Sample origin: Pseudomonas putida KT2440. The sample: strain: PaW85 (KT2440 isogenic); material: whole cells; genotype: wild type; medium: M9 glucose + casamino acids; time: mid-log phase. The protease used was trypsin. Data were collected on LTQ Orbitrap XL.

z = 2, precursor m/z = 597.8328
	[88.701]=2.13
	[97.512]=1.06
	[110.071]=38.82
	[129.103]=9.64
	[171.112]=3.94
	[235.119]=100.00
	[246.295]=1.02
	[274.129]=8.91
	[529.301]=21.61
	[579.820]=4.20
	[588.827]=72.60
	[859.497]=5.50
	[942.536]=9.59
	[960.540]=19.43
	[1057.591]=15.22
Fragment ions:
- Imm-H, 110.071
- y1-H2O, 129.103
- b2, 235.119
- y10^2, 529.301
- prec-H2O^2, 588.827
- y8, 859.497
- y9-H2O, 942.536
- y9, 960.540
- y10, 1057.591
Rank 1: HPTGTIAQNKK
Confidence: 90%
Mods: none | Calculated mass: 1193.6517 Da | Share of listed intensity explained: 93% | Bond coverage: 3 of 10 | Protein: SsrA-binding protein (smpB, Q88DT6) | Position in protein: 7-17 | Organism: Pseudomonas putida | Observed mass: 1193.651 Da | Order not shown by the fragments: G4-K11